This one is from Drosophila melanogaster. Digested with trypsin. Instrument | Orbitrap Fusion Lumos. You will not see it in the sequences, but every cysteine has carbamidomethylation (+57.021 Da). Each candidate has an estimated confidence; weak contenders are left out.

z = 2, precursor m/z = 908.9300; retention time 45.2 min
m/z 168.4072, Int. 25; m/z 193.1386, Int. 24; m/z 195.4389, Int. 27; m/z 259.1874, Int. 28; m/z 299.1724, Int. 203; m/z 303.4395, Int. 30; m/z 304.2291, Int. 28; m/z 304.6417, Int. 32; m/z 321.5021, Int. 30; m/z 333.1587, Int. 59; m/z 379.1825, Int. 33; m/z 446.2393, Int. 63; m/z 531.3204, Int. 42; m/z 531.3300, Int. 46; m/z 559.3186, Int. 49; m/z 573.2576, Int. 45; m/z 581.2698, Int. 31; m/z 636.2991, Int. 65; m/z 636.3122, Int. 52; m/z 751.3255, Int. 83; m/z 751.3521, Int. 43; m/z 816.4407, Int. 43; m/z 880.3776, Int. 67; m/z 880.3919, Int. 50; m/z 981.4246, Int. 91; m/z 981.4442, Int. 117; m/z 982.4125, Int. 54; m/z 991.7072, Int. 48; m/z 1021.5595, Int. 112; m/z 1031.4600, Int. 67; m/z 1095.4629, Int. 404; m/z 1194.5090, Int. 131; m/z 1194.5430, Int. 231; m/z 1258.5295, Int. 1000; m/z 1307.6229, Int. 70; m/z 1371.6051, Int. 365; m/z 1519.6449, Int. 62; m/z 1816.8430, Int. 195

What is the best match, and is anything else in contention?
LGQFLYNTEDGTVM[Oxidation]GR (very strong, 99%)

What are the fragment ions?
299.1724: b3 | 379.1825: y3 | 446.2393: b4 | 531.3300: a5 | 559.3186: b5 | 636.3122: y6 | 751.3255: y13-NH3²⁺ | 751.3521: y7 | 880.3776: y8 | 981.4246: y9 | 1095.4629: y10 | 1258.5295: y11 | 1307.6229: y12-CH4SO | 1371.6051: y12 | 1816.8430: precursor